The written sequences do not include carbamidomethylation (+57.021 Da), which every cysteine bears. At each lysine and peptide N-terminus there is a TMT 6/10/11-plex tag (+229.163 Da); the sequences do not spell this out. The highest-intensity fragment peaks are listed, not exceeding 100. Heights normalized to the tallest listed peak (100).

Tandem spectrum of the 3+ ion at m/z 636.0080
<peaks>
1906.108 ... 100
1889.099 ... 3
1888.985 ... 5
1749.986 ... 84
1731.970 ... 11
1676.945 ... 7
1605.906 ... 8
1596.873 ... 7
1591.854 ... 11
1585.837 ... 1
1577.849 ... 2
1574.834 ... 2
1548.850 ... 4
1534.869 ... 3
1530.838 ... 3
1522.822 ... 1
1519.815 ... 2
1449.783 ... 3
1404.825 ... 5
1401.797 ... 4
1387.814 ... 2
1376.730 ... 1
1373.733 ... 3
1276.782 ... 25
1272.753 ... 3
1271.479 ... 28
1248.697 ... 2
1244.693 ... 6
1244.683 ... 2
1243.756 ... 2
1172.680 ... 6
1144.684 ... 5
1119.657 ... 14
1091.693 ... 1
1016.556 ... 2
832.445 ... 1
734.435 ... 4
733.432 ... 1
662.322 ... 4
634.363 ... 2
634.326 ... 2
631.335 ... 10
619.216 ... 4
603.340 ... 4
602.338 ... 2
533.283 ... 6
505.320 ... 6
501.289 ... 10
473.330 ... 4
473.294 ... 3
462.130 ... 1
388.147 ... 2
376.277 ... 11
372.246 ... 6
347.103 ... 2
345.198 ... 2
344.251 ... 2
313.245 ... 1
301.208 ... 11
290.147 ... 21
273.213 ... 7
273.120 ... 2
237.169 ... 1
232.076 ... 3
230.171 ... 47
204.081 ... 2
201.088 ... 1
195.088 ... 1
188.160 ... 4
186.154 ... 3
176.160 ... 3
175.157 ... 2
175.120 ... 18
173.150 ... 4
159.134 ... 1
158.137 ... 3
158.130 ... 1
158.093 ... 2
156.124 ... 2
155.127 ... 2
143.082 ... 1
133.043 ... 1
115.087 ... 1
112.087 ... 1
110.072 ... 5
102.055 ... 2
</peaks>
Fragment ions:
175.120,y1 +R
345.198,b1 +D
533.283,b3 +TS
662.322,b4 +E
1244.693,b7 +PQK
1373.733,b8 +E
158.093,y1-NH3
501.289,y6-H2O++
634.326,a4
102.055,imm(E)
112.087,imm(R-NH3)
230.171,whole tag
Sequences that fit:
* DTSEPQKEPNFR (good)
PTMs: only the fixed ones
Monoisotopic mass: 1904.9998 Da
Precursor mass error: +1.3 ppm
Residues whose order the peaks leave open: T2-S3, P5-K7, P9-F11

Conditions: The sample was sourced from Homo sapiens. Conditions of this sample: strain: iPSC line with NKX2-1 GFP and SFTPC tdTomato reporters; material: iPSC-derived alveolar epithelial type 2 cells; genotype: doxycycline-inducible KRAS G12D in AAVS1; extract: whole proteome; tmt mix: doxycycline vs vehicle. Cleavage enzyme: trypsin. Data were collected on Q Exactive HF-X. Fragment peaks have been charge-reduced to 1+ wherever their charge could be determined.